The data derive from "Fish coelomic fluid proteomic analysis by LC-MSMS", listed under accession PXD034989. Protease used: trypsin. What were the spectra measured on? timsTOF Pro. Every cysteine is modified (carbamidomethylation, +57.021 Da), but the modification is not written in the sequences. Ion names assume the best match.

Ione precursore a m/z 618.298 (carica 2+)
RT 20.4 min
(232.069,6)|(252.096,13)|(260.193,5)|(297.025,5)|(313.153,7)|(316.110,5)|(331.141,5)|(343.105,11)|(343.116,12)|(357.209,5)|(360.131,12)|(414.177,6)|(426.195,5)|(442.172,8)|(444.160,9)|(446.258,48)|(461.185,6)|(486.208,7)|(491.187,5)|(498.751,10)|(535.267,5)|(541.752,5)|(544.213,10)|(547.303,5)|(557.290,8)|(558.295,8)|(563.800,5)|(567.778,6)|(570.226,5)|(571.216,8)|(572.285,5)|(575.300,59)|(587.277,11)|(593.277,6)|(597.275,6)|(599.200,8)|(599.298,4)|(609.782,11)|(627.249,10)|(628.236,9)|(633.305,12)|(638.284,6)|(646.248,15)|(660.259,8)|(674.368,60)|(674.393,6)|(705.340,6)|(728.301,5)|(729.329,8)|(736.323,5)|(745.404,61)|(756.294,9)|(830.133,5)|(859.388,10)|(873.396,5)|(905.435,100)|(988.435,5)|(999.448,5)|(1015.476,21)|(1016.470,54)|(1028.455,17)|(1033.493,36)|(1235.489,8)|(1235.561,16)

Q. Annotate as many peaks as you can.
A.
260.193 → y(2)
446.258 → y(4)
575.300 → y(5)
674.368 → y(6)
745.404 → y(7)
905.435 → y(8)
1033.493 → y(9)
567.778 → y(10)++
491.187 → b(4)
557.290 → y(5)-H2O
1015.476 → y(9)-H2O
1016.470 → y(9)-NH3
544.213 → b(5)-H2O
609.782 → prec-NH3++
316.110 → int EGE
331.141 → int CAV
360.131 → int QCA

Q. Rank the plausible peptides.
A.
* TTQCAVEGEIK (confidence 99%)

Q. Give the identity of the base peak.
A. That peak, m/z 905.435, is y(8): the last 8 residues (CAVEGEIK), charge 1+.

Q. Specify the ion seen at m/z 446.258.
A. You are looking at y(4) at m/z 446.258, which corresponds to the last 4 residues (GEIK), charge 1+.